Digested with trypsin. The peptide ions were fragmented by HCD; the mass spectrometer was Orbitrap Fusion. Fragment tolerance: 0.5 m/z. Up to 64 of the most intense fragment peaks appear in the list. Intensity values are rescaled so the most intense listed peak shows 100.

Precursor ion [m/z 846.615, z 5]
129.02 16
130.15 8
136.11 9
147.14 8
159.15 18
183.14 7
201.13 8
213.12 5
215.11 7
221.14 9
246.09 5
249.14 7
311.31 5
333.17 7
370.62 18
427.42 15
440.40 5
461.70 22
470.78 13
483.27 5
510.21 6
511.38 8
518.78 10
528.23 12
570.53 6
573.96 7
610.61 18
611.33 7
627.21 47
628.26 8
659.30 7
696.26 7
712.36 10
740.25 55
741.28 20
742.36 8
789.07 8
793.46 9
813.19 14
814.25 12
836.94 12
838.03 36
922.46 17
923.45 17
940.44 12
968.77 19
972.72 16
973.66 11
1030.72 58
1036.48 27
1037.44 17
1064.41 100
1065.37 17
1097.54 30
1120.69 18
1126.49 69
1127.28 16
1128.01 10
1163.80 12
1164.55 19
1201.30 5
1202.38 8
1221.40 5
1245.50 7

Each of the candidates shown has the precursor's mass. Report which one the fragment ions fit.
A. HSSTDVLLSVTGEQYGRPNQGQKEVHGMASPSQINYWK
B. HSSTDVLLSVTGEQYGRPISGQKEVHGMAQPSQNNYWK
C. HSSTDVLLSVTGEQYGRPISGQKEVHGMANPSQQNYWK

Answer: B

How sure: 99%
Marked peaks:
y1-H2O: 129.02
imm. Y: 136.11
y1: 147.14
imm. W: 159.15
y2: 333.17
b7++: 370.62
b8++: 427.42
b5-H2O: 510.21
y8++: 518.78
b5: 528.23
b6: 627.21
b6 isotope: 628.26
y12++ or a7: 712.36
b7: 740.25
b7 isotope: 741.28
b16++: 838.03
b9-H2O or y7-NH3: 922.46
b9: 940.44
y25+++: 968.77
y27+++: 1030.72
y8: 1036.48
y8 isotope: 1037.44
b20++ or y28+++: 1064.41
y29+++ or b31+++: 1097.54
y30+++: 1126.49
y9: 1164.55
b23++: 1221.40
b35+++: 1245.50